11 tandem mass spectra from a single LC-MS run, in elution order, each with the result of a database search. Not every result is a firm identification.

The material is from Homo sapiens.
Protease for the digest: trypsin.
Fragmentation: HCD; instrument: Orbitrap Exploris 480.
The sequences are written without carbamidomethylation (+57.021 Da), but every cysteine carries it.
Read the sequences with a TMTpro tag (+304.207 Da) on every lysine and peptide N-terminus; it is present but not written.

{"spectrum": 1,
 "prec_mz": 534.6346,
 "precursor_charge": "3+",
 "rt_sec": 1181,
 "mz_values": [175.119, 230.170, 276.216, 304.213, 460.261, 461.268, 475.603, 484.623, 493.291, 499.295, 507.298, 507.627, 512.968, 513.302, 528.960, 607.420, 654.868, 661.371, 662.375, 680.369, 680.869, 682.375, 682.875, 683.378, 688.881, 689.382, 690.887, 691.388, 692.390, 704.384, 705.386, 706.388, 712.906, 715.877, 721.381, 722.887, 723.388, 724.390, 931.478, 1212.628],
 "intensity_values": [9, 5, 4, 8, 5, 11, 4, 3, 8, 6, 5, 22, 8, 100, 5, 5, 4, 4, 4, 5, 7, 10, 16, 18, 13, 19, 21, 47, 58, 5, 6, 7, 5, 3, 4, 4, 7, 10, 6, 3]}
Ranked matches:
* M(+15.99)REEEKR (strong)
Precursor error: -2.0 ppm
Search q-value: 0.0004
Source protein: Caldesmon (CALD1, Q05682)
Protein's organism: Homo sapiens
Neutral mass: 1600.882 Da
Identified fragments: {"y1 +R": 175.119, "y2 +K": 607.420, "y2++": 304.213, "b5-CH4SO": 931.478, "b6-H2O++": 705.386, "precursor-CH4SO+++": 513.302, "precursor-NH3+++": 528.960}

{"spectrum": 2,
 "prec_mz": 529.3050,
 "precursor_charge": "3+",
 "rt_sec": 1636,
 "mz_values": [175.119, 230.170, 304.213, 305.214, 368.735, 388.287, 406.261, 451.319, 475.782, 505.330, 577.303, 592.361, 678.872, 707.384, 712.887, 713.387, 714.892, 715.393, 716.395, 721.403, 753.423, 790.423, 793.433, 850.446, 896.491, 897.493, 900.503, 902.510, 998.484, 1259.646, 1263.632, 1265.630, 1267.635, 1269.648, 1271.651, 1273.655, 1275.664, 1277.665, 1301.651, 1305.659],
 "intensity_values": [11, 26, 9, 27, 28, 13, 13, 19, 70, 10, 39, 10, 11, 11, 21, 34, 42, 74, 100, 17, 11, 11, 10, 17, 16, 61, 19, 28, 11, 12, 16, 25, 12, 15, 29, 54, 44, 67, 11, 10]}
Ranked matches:
* TVSEEERK (strong)
Precursor error: -2.3 ppm
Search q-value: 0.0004
Source protein: Myosin light chain kinase, smooth muscle (MYLK, Q15746)
Protein's organism: Homo sapiens
Neutral mass: 1584.893 Da
Identified fragments: {"y1 +K": 451.319, "y2++ +R": 304.213, "y3++ +E": 368.735, "b1 +T": 406.261, "b2 +V": 505.330, "b3 +S": 592.361, "b4 +E": 721.403, "b5 +E": 850.446, "whole tag": 305.214}

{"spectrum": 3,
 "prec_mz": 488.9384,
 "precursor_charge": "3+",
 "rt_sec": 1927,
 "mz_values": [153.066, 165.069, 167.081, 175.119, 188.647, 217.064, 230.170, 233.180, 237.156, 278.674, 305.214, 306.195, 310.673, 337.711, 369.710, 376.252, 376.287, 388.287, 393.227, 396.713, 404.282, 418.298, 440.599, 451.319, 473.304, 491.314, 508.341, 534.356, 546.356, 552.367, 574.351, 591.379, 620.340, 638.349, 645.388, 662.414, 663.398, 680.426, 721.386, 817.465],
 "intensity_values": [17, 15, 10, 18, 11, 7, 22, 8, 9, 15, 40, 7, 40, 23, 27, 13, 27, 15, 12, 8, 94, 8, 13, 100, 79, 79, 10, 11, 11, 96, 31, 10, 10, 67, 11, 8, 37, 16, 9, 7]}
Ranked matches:
* VSM(+15.99)M(+15.99)QTK (very strong)
Precursor error: -2.7 ppm
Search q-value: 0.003
Source protein: Heparin cofactor 2 (SERPIND1, P05546)
Protein's organism: Homo sapiens
Neutral mass: 1463.793 Da
Identified fragments: {"y1 +K": 451.319, "y2 +T": 552.367, "y3 +Q": 680.426, "b1 +V": 404.282, "b2 +S": 491.314, "b3 +M(+15.99)": 638.349, "y2-H2O": 534.356, "y3-H2O": 662.414, "y3-NH3": 663.398, "b2-H2O": 473.304, "b3-CH4SO": 574.351, "b3-H2O": 620.340, "b4-CH4SO": 721.386, "a1": 376.287, "whole tag": 305.214}

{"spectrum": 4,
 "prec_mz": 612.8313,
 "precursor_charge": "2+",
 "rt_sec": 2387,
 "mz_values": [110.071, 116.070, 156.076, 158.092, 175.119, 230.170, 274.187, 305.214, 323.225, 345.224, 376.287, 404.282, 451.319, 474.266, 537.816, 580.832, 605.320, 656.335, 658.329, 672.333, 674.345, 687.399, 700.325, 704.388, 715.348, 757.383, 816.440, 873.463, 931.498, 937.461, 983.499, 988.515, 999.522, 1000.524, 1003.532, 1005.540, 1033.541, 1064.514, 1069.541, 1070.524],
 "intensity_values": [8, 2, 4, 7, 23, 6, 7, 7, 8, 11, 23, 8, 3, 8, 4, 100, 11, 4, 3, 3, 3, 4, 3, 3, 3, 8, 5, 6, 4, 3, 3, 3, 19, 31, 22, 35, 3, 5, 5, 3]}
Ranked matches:
* VM(+15.99)AEEGLR (very strong)
Precursor error: -2.0 ppm
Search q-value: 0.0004
Source protein: Phosphatidylserine lipase ABHD16A (ABHD16A, O95870)
Protein's organism: Homo sapiens
Neutral mass: 1223.648 Da
Identified fragments: {"y1 +R": 175.119, "y3 +GL": 345.224, "y4 +E": 474.266, "y6 +AE": 674.345, "b1 +V": 404.282, "b6": 937.461, "y1-NH3": 158.092, "y6-H2O": 656.335, "y7-CH4SO": 757.383, "b4-CH4SO": 687.399, "b5-CH4SO": 816.440, "b6-CH4SO": 873.463, "a1": 376.287, "precursor-CH4SO++": 580.832, "whole tag": 305.214}

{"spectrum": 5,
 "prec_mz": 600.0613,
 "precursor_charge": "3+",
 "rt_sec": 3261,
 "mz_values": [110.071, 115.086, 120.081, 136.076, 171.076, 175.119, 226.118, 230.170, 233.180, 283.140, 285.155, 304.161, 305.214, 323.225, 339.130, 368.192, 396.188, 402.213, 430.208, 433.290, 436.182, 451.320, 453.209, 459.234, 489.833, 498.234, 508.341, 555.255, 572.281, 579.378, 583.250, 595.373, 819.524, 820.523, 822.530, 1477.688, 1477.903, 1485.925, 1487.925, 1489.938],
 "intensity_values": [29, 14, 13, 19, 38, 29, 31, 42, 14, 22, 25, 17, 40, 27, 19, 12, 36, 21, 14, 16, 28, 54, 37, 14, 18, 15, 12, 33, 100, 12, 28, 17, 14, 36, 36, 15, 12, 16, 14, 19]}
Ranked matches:
* KQIAGLQK (strong)
Precursor error: -2.1 ppm
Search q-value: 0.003
Source protein: PTB domain-containing engulfment adapter protein 1 (GULP1, Q9UBP9)
Protein's organism: Homo sapiens
Neutral mass: 1797.162 Da
Identified fragments: {"y1 +K": 451.320, "y2 +Q": 579.378, "y5 +AGL": 820.523, "b2++ +KQ": 433.290, "b3++ +I": 489.833, "whole tag": 305.214}

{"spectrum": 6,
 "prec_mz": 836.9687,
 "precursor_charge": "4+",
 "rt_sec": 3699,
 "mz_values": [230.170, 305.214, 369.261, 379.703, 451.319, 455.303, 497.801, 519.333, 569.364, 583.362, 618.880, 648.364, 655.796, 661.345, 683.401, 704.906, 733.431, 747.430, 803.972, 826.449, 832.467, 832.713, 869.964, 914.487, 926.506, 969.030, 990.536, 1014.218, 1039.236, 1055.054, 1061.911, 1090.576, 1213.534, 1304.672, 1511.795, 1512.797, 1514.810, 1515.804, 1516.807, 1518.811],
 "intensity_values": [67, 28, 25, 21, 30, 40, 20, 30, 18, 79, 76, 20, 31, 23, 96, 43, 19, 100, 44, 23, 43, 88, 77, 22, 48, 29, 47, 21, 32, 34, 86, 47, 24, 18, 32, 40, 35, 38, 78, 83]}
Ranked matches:
* KATQQAEQLSNELATERSTAQK (very strong)
Precursor error: -1.8 ppm
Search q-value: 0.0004
Source protein: Myosin-11 (MYH11, P35749)
Protein's organism: Homo sapiens
Neutral mass: 3343.846 Da
Identified fragments: {"y1 +K": 451.319, "y6++": 497.801, "y9++ +ATE": 648.364, "y10++ +L": 704.906, "y12++ +NE": 826.449, "y13++ +S": 869.964, "y14++ +L": 926.506, "y15++ +Q": 990.536, "y16++ +E": 1055.054, "y17++ +A": 1090.576, "y21++": 1304.672, "b1++ +K": 369.261, "b3++ +AT": 455.303, "b4++ +Q": 519.333, "b5++ +Q": 583.362, "b6++ +A": 618.880, "b7++ +E": 683.401, "b8++ +Q": 747.430, "b9++ +L": 803.972, "b12++ +SNE": 969.030, "precursor-H2O++++": 832.467, "precursor-NH3++++": 832.713, "whole tag": 305.214}

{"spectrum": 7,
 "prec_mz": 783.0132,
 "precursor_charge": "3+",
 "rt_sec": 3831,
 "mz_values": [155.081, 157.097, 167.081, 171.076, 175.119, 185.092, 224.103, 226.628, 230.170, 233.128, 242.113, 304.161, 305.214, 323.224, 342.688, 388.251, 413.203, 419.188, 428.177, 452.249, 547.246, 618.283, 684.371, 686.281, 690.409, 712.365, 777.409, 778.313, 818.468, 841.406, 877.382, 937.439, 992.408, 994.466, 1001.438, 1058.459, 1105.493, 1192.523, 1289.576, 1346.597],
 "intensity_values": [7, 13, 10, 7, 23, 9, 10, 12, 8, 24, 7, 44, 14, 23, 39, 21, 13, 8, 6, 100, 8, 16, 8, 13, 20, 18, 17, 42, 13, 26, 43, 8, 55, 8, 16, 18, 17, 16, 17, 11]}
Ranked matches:
* M(+15.99)PYECGPSLDVCAQDER (very strong)
Precursor error: -3.1 ppm
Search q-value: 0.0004
Source protein: Complement component C7 (C7, P10643)
Protein's organism: Homo sapiens
Neutral mass: 2346.018 Da
Identified fragments: {"y1 +R": 175.119, "y2 +E": 304.161, "y3 +D": 419.188, "y4 +Q": 547.246, "y5 +A": 618.283, "y6 +C": 778.313, "y7 +V": 877.382, "y8 +D": 992.408, "y9 +L": 1105.493, "y10 +S": 1192.523, "y11 +P": 1289.576, "y12 +G": 1346.597, "b1 +M(+15.99)": 452.249, "b3 +PY": 712.365, "b4 +E": 841.406, "b5 +C": 1001.438, "b6 +G": 1058.459, "b4-CH4SO": 777.409, "b5-CH4SO": 937.439, "b6-CH4SO": 994.466, "a3": 684.371, "GP internal": 155.081, "PS-CO internal": 157.097, "PS-H2O internal": 167.081, "PS internal": 185.092, "GPS-H2O internal": 224.103, "GPS internal": 242.113, "PSLD internal": 413.203, "whole tag": 305.214}

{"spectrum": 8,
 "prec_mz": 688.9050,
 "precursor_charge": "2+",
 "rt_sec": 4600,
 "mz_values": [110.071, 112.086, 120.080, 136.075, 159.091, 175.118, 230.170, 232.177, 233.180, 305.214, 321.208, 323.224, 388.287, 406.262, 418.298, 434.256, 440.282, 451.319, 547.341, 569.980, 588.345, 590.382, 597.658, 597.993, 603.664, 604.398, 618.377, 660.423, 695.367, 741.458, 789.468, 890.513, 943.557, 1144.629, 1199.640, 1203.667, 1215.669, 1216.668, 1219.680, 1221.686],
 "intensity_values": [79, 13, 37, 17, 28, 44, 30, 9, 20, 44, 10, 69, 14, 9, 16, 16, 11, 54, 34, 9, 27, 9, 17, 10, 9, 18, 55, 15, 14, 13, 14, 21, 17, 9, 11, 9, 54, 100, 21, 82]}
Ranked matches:
* ELLETVVNR (very strong)
Precursor error: -3.0 ppm
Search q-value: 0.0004
Source protein: Apolipoprotein C-IV (APOC4, P55056)
Protein's organism: Homo sapiens
Neutral mass: 1375.795 Da
Identified fragments: {"y1 +R": 175.118, "y5": 588.345, "y8 +LLE": 943.557, "b1 +E": 434.256, "b2 +L": 547.341, "b3 +L": 660.423, "b4 +E": 789.468, "b5 +T": 890.513, "a1": 406.262, "immonium R-NH3": 112.086, "whole tag": 305.214}

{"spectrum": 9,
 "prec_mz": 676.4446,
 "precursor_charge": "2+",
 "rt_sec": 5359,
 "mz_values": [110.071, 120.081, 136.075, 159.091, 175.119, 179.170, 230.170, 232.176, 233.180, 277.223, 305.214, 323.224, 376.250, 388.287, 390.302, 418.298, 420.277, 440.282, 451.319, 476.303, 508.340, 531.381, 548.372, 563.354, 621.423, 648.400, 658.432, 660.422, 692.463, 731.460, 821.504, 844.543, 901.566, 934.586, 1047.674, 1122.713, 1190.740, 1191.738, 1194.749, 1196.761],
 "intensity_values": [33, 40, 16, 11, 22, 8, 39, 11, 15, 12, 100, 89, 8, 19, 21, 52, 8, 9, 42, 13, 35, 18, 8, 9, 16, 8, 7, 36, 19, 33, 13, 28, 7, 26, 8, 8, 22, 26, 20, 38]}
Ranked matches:
* LLEALGK (weak)
* IIEALGK (weak)
Neutral mass: 1350.875 Da
Identified fragments, taking the likeliest candidate: {"y1 +K": 451.319, "y2 +G": 508.340, "y3 +L": 621.423, "y4 +A": 692.463, "y5 +E": 821.504, "y6 +L": 934.586, "b1 +L": 418.298, "b2 +L": 531.381, "b3 +E": 660.422, "b4 +A": 731.460, "b5 +L": 844.543, "b6 +G": 901.566, "a1": 390.302, "whole tag": 305.214}

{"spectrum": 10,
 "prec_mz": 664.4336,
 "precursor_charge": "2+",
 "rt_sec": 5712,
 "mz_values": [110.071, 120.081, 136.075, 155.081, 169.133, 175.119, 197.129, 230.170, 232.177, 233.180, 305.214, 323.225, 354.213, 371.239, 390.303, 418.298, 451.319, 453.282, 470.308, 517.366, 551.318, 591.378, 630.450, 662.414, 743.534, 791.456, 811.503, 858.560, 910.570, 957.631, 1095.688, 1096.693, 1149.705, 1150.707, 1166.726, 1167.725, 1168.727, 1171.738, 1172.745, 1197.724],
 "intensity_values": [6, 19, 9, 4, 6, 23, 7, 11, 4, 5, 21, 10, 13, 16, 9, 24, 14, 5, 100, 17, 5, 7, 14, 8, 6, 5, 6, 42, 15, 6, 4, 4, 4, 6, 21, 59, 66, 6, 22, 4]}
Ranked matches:
* IVLLDVPVR (very strong)
Precursor error: -2.5 ppm
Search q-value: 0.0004
Source protein: Integrin alpha-IIb (ITGA2B, P08514)
Protein's organism: Homo sapiens
Neutral mass: 1326.853 Da
Identified fragments: {"y1 +R": 175.119, "y3 +PV": 371.239, "y4 +V": 470.308, "y7 +LLD": 811.503, "y8 +V": 910.570, "b1 +I": 418.298, "b2 +V": 517.366, "b3 +L": 630.450, "b4 +L": 743.534, "b5 +D": 858.560, "b6 +V": 957.631, "y3-NH3": 354.213, "y4-NH3": 453.282, "a1": 390.303, "VP-CO internal": 169.133, "VP internal": 197.129, "whole tag": 305.214}

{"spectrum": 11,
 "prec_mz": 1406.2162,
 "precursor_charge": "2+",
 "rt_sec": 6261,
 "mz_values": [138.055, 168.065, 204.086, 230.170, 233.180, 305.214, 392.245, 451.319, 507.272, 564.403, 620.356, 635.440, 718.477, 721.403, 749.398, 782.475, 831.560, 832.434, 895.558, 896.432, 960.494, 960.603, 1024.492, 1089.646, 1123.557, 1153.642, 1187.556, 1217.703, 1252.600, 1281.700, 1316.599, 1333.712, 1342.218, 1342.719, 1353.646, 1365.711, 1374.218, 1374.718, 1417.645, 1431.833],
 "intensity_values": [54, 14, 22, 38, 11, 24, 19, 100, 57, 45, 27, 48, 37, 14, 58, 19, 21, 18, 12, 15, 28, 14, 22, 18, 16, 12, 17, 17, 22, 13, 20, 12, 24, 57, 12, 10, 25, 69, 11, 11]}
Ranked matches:
* SDLEM(+15.99)QYETLQEELM(+15.99)ALK (very strong)
Precursor error: -1.3 ppm
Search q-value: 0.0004
Source protein: Keratin, type I cytoskeletal 9 (KRT9, P35527)
Protein's organism: Homo sapiens
Neutral mass: 2810.418 Da
Identified fragments: {"y1 +K": 451.319, "y2 +L": 564.403, "y3 +A": 635.440, "y4 +M(+15.99)": 782.475, "y5 +L": 895.558, "y7 +EE": 1153.642, "y8 +Q": 1281.700, "b1 +S": 392.245, "b2 +D": 507.272, "b3 +L": 620.356, "b4 +E": 749.398, "b5 +M(+15.99)": 896.432, "b6 +Q": 1024.492, "b7 +Y": 1187.556, "b8 +E": 1316.599, "b9 +T": 1417.645, "y4-CH4SO": 718.477, "y5-CH4SO": 831.560, "y6-CH4SO": 960.603, "y7-CH4SO": 1089.646, "y8-CH4SO": 1217.703, "y10-CH4SO": 1431.833, "b5-CH4SO": 832.434, "b6-CH4SO": 960.494, "b7-CH4SO": 1123.557, "b8-CH4SO": 1252.600, "b9-CH4SO": 1353.646, "a4": 721.403, "precursor-CH4SO++": 1374.218, "whole tag": 305.214, "precursor-CH4SO++ iso1": 1374.718}